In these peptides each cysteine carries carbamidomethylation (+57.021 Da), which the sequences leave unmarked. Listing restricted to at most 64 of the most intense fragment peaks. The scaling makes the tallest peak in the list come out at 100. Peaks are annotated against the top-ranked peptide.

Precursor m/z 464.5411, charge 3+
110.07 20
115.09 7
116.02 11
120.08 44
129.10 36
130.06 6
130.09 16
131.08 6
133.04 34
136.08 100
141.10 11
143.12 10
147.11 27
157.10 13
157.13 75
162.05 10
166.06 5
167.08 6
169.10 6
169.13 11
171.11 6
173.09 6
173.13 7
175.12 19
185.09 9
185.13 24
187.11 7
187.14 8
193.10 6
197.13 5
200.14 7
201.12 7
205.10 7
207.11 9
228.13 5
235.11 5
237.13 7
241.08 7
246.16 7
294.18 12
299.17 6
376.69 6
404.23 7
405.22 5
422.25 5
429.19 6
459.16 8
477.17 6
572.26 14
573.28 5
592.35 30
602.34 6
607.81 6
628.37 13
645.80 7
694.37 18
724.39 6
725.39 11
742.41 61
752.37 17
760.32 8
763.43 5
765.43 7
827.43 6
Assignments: 136.08 [imm(Y)], 120.08 [imm(F)], 129.10 [y1-H2O], 133.04 [imm(C(cam))], 592.35 [y5], 147.11 [y1], 752.37 [y6], 130.09 [y1-NH3], 294.18 [y2], 459.16 [b5-H2O], 645.80 [y11²⁺], 131.08 [a2], 299.17 [internal GLQ], 376.69 [y6²⁺], 477.17 [b5], 422.25 [y3], 405.22 [y3-NH3]
Best match: TGTCGYCGLQFK (prob. 99%)
PTMs: only the fixed ones; Calculated monoisotopic mass: 1390.6010 Da; Precursor error: +0.4 ppm; Explained intensity: 41%; Cleavages seen: 7 of 11; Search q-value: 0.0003; Source protein: NADH dehydrogenase [ubiquinone] iron-sulfur protein 6, mitochondrial (Ndufs6, P52503); Protein's organism: Mus musculus; Measured neutral mass: 1390.601 Da

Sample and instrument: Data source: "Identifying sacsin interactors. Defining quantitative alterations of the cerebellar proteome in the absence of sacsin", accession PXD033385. Species in the dataset: Homo sapiens and Mus musculus. Experimental condition: strain: C57BL/6; material: cerebellum; genotype: wild type; extract: whole tissue lysate (8 M urea); method: Orbitrap Exploris 480. Proteins were cut into peptides with trypsin. Fragmentation = HCD.